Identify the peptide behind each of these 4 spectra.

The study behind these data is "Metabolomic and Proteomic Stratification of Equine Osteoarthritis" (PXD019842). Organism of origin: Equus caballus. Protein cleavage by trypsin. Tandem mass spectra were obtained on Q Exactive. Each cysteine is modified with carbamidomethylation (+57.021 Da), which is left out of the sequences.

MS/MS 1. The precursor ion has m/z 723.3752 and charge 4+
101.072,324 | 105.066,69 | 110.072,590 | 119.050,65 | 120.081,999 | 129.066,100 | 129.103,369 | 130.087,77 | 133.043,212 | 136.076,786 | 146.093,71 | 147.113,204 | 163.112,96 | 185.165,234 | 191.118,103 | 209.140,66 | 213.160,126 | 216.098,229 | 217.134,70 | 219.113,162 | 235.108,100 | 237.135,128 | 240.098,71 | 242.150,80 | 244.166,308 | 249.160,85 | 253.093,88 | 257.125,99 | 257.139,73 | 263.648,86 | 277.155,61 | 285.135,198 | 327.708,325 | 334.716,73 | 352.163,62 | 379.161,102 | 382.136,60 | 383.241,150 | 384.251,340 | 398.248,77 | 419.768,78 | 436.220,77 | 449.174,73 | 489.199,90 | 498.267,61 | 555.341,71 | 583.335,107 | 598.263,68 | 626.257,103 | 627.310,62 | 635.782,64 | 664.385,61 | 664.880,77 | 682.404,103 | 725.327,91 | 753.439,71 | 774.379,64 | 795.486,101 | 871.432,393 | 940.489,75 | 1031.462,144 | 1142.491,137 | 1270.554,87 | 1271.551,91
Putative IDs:
* HFKGLVLVAFSQYLQQCPFEDHVK, probability 99%
Matched intensity: 79%; Bonds covered: 12 of 23; Source protein: Albumin (ALB, P35747)
Peak identities:
101.072,324 (Q immonium) | 105.066,69 (unassigned) | 110.072,590 (H immonium) | 119.050,65 (unassigned) | 120.081,999 (F immonium) | 129.066,100 (unassigned) | 129.103,369 (y1-H2O) | 130.087,77 (y1-NH3) | 133.043,212 (C(cam) immonium) | 136.076,786 (Y immonium) | 146.093,71 (unassigned) | 147.113,204 (y1) | 163.112,96 (unassigned) | 185.165,234 (internal LV-CO) | 191.118,103 (internal AF-CO) | 209.140,66 (internal HV-CO) | 213.160,126 (internal LV) | 216.098,229 (internal SQ) | 217.134,70 (unassigned) | 219.113,162 (internal AF) | 235.108,100 (internal FS) | 237.135,128 (internal HV) | 240.098,71 (unassigned) | 242.150,80 (internal LQ) | 244.166,308 (unassigned) | 249.160,85 (internal YL-CO) | 253.093,88 (internal DH) | 257.125,99 (internal QQ) | 257.139,73 (a2) | 263.648,86 (unassigned) | 277.155,61 (internal YL) | 285.135,198 (b2) | 327.708,325 (unassigned) | 334.716,73 (unassigned) | 352.163,62 (internal DHV) | 379.161,102 (internal SQY) | 382.136,60 (internal EDH) | 383.241,150 (y3) | 384.251,340 (unassigned) | 398.248,77 (b7++) | 419.768,78 (unassigned) | 436.220,77 (y7++) | 449.174,73 (unassigned) | 489.199,90 (internal PFED) | 498.267,61 (y4) | 555.341,71 (a5) | 583.335,107 (b5) | 598.263,68 (unassigned) | 626.257,103 (internal PFEDH) | 627.310,62 (y5) | 635.782,64 (y10-NH3++) | 664.385,61 (b12++) | 664.880,77 (b12++ M+1) | 682.404,103 (b6) | 725.327,91 (internal PFEDHV) | 753.439,71 (unassigned) | 774.379,64 (y6) | 795.486,101 (b7) | 871.432,393 (y7) | 940.489,75 (unassigned) | 1031.462,144 (y8) | 1142.491,137 (y9-NH3) | 1270.554,87 (y10-NH3) | 1271.551,91 (y10-NH3 M+1)

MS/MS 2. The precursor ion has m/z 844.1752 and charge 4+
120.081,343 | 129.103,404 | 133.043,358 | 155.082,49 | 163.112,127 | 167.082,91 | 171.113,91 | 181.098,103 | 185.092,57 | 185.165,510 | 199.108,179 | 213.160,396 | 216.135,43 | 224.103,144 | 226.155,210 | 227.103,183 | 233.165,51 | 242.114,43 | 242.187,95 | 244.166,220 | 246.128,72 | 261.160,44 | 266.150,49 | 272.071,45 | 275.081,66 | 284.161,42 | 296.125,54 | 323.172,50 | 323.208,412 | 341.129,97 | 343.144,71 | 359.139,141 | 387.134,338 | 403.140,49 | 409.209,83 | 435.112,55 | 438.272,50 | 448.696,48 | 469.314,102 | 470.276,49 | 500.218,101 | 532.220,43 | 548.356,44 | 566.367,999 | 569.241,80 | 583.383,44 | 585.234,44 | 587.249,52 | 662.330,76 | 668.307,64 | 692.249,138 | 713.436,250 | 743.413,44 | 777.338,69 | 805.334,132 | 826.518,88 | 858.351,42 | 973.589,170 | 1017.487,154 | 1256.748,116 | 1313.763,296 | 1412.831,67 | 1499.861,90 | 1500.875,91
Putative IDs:
* IVIKECGGCPTCPECLSVGPSVFIFPPKPK, probability 90%
Matched intensity: 85%; Bonds covered: 14 of 29
Peak identities:
120.081,343 (F immonium) | 129.103,404 (y1-H2O) | 133.043,358 (C(cam) immonium) | 155.082,49 (internal GP) | 163.112,127 (unassigned) | 167.082,91 (internal PS-H2O) | 171.113,91 (internal PT-CO) | 181.098,103 (internal PT-H2O) | 185.092,57 (internal PS) | 185.165,510 (a2) | 199.108,179 (internal PT) | 213.160,396 (b2) | 216.135,43 (unassigned) | 224.103,144 (internal GPS-H2O) | 226.155,210 (y2-H2O) | 227.103,183 (internal PE) | 233.165,51 (internal FI-CO) | 242.114,43 (internal GPS) | 242.187,95 (internal IK) | 244.166,220 (y2) | 246.128,72 (unassigned) | 261.160,44 (internal FI) | 266.150,49 (internal PSV-H2O) | 272.071,45 (unassigned) | 275.081,66 (internal CGG) | 284.161,42 (internal PSV) | 296.125,54 (unassigned) | 323.172,50 (unassigned) | 323.208,412 (internal PPK) | 341.129,97 (internal CPT-H2O) | 343.144,71 (unassigned) | 359.139,141 (internal CPT) | 387.134,338 (internal CPE) | 403.140,49 (unassigned) | 409.209,83 (unassigned) | 435.112,55 (internal CGGC) | 438.272,50 (unassigned) | 448.696,48 (unassigned) | 469.314,102 (y4) | 470.276,49 (internal FPPK) | 500.218,101 (internal PECL) | 532.220,43 (unassigned) | 548.356,44 (unassigned) | 566.367,999 (y5) | 569.241,80 (unassigned) | 583.383,44 (b5) | 585.234,44 (internal PTCPE) | 587.249,52 (internal PECLS) | 662.330,76 (unassigned) | 668.307,64 (unassigned) | 692.249,138 (unassigned) | 713.436,250 (y6) | 743.413,44 (b6) | 777.338,69 (unassigned) | 805.334,132 (unassigned) | 826.518,88 (y7) | 858.351,42 (unassigned) | 973.589,170 (y8) | 1017.487,154 (b9) | 1256.748,116 (y11) | 1313.763,296 (y12) | 1412.831,67 (y13) | 1499.861,90 (y14) | 1500.875,91 (y14 M+1)

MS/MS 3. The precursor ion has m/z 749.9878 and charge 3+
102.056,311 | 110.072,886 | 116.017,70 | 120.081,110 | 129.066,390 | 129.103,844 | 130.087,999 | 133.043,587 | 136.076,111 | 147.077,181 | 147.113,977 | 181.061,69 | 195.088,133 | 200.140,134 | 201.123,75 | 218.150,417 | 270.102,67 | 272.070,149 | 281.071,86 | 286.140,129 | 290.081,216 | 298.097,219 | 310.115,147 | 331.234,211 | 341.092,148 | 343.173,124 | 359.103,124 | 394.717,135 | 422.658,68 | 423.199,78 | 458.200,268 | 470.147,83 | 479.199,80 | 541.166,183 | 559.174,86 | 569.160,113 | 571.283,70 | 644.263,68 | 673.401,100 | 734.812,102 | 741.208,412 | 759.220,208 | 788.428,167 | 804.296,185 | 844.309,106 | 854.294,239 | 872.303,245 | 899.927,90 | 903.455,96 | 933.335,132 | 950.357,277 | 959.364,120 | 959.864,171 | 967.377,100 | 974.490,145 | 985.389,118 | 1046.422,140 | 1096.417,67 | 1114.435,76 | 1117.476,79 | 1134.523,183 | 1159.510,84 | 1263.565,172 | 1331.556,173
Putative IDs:
* ECCHGDLLECADDRADLAK, probability 99%
Matched intensity: 79%; Bonds covered: 13 of 18
Peak identities:
102.056,311 (a1) | 110.072,886 (H immonium) | 116.017,70 (unassigned) | 120.081,110 (unassigned) | 129.066,390 (unassigned) | 129.103,844 (y1-H2O) | 130.087,999 (y1-NH3) | 133.043,587 (C(cam) immonium) | 136.076,111 (unassigned) | 147.077,181 (unassigned) | 147.113,977 (y1) | 181.061,69 (unassigned) | 195.088,133 (internal HG) | 200.140,134 (y2-H2O) | 201.123,75 (y2-NH3) | 218.150,417 (y2) | 270.102,67 (internal CH-CO) | 272.070,149 (b2-H2O) | 281.071,86 (unassigned) | 286.140,129 (internal GDL) | 290.081,216 (b2) | 298.097,219 (internal CH) | 310.115,147 (internal HGD) | 331.234,211 (y3) | 341.092,148 (unassigned) | 343.173,124 (internal DRA) | 359.103,124 (unassigned) | 394.717,135 (y7++) | 422.658,68 (unassigned) | 423.199,78 (internal HGDL) | 458.200,268 (internal ADDR) | 470.147,83 (internal CHGD) | 479.199,80 (unassigned) | 541.166,183 (unassigned) | 559.174,86 (unassigned) | 569.160,113 (b4-H2O) | 571.283,70 (unassigned) | 644.263,68 (unassigned) | 673.401,100 (y6) | 734.812,102 (unassigned) | 741.208,412 (b6-H2O) | 759.220,208 (b6) | 788.428,167 (y7) | 804.296,185 (unassigned) | 844.309,106 (a7) | 854.294,239 (b7-H2O) | 872.303,245 (b7) | 899.927,90 (y16++) | 903.455,96 (y8) | 933.335,132 (unassigned) | 950.357,277 (b16-H2O++) | 959.364,120 (b16++) | 959.864,171 (b16++ M+1) | 967.377,100 (b8-H2O) | 974.490,145 (y9) | 985.389,118 (b8) | 1046.422,140 (unassigned) | 1096.417,67 (b9-H2O) | 1114.435,76 (b9) | 1117.476,79 (unassigned) | 1134.523,183 (y10) | 1159.510,84 (unassigned) | 1263.565,172 (y11) | 1331.556,173 (unassigned)

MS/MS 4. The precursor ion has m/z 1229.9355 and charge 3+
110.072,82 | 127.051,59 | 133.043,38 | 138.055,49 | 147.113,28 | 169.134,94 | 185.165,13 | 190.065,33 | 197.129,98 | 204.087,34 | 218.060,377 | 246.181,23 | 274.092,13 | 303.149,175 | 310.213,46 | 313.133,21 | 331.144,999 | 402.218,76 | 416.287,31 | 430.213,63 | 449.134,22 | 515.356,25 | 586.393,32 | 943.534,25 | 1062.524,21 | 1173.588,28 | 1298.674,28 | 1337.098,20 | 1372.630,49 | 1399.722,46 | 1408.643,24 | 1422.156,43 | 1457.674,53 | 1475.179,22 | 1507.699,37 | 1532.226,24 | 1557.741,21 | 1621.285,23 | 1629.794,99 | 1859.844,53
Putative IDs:
* CGLVPVLAENYETRPGSACVDTPEEGYHAVAVVK, probability 90%
Matched intensity: 82%; Bonds covered: 12 of 33; Source protein: Serotransferrin (TF, A0A5F5PPA5)
Peak identities:
110.072,82 (H immonium) | 127.051,59 (unassigned) | 133.043,38 (a1) | 138.055,49 (unassigned) | 147.113,28 (y1) | 169.134,94 (internal VP-CO) | 185.165,13 (unassigned) | 190.065,33 (a2) | 197.129,98 (internal VP) | 204.087,34 (unassigned) | 218.060,377 (b2) | 246.181,23 (y2) | 274.092,13 (unassigned) | 303.149,175 (a3) | 310.213,46 (internal LVP) | 313.133,21 (b3-H2O) | 331.144,999 (b3) | 402.218,76 (a4) | 416.287,31 (y4) | 430.213,63 (b4) | 449.134,22 (unassigned) | 515.356,25 (y5) | 586.393,32 (y6) | 943.534,25 (y9) | 1062.524,21 (unassigned) | 1173.588,28 (unassigned) | 1298.674,28 (y12) | 1337.098,20 (unassigned) | 1372.630,49 (unassigned) | 1399.722,46 (y13) | 1408.643,24 (unassigned) | 1422.156,43 (unassigned) | 1457.674,53 (unassigned) | 1475.179,22 (y27++) | 1507.699,37 (unassigned) | 1532.226,24 (unassigned) | 1557.741,21 (unassigned) | 1621.285,23 (y30-NH3++) | 1629.794,99 (y30++) | 1859.844,53 (unassigned)